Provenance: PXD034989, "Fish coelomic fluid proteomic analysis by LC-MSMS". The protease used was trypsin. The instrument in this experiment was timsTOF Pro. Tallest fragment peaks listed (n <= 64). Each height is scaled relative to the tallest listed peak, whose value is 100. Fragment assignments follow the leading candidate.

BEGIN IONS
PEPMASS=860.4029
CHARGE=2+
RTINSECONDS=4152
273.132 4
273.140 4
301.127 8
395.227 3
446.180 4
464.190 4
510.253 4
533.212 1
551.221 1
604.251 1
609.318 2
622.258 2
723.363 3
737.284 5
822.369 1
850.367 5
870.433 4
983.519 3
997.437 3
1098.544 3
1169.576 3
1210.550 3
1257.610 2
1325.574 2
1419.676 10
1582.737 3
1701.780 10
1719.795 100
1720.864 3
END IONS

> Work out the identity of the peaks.
273.132	a2
301.127	b2
395.227	y3
446.180	b3-H2O
464.190	b3
510.253	y4
533.212	b4-H2O
551.221	b4
604.251	b5-H2O
609.318	y5
622.258	b5
723.363	y6
737.284	b6
822.369	a7
850.367	b7
870.433	y7
983.519	y8
997.437	b8
1098.544	y9
1169.576	y10
1210.550	b10
1325.574	b11
1419.676	y12
1582.737	y13
1719.795	prec

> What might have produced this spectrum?
HYYSADIFNVDFTK, firm

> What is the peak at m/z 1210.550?
m/z 1210.550: b10, the first 10 residues (HYYSADIFNV), charge 1+.

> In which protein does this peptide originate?
Serpin family A member 4 (LOC116046957, A0A8C9YKM6, Sander lucioperca), residues 150 to 163 (shared; other genes: 1).

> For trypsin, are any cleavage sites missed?
None were missed.